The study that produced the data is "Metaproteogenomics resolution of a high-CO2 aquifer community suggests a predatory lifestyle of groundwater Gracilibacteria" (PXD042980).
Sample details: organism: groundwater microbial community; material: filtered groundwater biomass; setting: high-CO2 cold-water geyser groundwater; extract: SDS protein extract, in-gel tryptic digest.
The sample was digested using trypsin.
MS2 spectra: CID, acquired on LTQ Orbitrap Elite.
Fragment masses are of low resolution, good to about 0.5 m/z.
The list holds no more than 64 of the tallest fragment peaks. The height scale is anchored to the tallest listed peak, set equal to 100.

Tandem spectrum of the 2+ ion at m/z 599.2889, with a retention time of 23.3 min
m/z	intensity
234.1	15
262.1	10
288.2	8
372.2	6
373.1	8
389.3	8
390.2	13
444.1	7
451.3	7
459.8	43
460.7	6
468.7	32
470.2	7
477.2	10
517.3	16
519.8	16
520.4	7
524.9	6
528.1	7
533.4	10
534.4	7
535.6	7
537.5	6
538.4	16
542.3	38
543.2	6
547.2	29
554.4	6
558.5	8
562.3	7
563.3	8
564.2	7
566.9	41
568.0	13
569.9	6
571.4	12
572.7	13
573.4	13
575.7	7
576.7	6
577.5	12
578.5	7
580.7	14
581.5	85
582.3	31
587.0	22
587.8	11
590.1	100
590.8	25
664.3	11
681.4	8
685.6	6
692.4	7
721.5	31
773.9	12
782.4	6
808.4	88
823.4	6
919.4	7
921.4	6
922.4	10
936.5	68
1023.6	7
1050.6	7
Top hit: NFQSGM[Oxidation]QTLR, 99%
Mods: oxidation on M6
Error: +2.0 ppm
Bonds covered: 9 of 9
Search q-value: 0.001
Precursor neutral mass: 1196.563 Da
Order taken from the database: none
Explained peaks: 288.2 -> y2; 389.3 -> y3; 517.3 -> y4; 664.3 -> y5; 721.5 -> y6; 808.4 -> y7; 936.5 -> y8; 468.7 -> y8^2; 542.3 -> y9^2; 262.1 -> b2; 390.2 -> b3; 477.2 -> b4; 681.4 -> b6; 1023.6 -> b9; 919.4 -> y8-17; 533.4 -> y9-18^2; 373.1 -> b3-17; 234.1 -> a2; 590.1 -> precursor-18^2